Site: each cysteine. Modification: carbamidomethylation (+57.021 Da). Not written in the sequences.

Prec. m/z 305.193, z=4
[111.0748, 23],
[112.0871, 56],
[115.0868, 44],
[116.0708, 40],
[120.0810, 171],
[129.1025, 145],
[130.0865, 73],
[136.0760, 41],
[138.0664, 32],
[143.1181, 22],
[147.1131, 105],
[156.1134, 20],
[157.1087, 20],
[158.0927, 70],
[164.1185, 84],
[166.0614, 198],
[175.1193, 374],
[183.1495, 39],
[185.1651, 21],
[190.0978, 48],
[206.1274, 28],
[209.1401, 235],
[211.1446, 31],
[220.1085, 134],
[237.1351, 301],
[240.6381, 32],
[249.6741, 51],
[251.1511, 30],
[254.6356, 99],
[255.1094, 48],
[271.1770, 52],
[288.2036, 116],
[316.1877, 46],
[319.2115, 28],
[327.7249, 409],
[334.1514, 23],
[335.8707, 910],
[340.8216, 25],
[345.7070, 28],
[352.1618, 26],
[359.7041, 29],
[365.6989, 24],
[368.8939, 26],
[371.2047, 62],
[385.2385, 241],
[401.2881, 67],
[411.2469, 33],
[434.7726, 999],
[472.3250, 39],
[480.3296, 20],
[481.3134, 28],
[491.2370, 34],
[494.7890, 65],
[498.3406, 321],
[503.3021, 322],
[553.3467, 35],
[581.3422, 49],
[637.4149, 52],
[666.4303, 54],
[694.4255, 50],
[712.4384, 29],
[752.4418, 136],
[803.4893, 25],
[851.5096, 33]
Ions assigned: 175.1193: y1+ +R | 288.2036: y2+ +L | 401.2881: y3+ +I | 498.3406: y4+ +P | 249.6741: y4++ | 327.7249: y5++ +R | 385.2385: y6++ +D | 434.7726: y7++ +V | 503.3021: y8++ +H | 335.8707: y8+++ | 368.8939: y9+++ +V | 157.1087: y1-H2O+ | 158.0927: y1-NH3+ | 271.1770: y2-NH3+ | 480.3296: y4-H2O+ | 481.3134: y4-NH3+ | 637.4149: y5-NH3+ | 319.2115: y5-NH3++ | 752.4418: y6-NH3+ | 851.5096: y7-NH3+ | 494.7890: y8-NH3++ | 185.1651: a2+ | 183.1495: int PI-CO | 209.1401: int VH-CO | 211.1446: int PI | 237.1351: int VH | 352.1618: int HVD | 371.2047: int VDR | 112.0871: R-NH3 immonium
Rank 1: LVHVDRPILR (very strong)
Modified residues: none
Theoretical neutral mass: 1216.7404 Da
Matched intensity: 72%
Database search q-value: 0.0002
Taxon: Cricetulus griseus
Measured neutral mass: 1216.743 Da
Order not shown by the fragments: none

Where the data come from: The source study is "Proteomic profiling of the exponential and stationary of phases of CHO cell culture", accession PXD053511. Species sampled: Cricetulus griseus. Recorded for this sample: strain: CHO-K1GS (non-antibody producing); material: cell pellet; medium: CD FortiCHO with 4 mM L-glutamine; treatment: cycloheximide before harvest; dose: 100 µg/ml for 5 min; time: 96 h (exponential phase). Proteolysis: trypsin. Measured on Orbitrap Eclipse (HCD).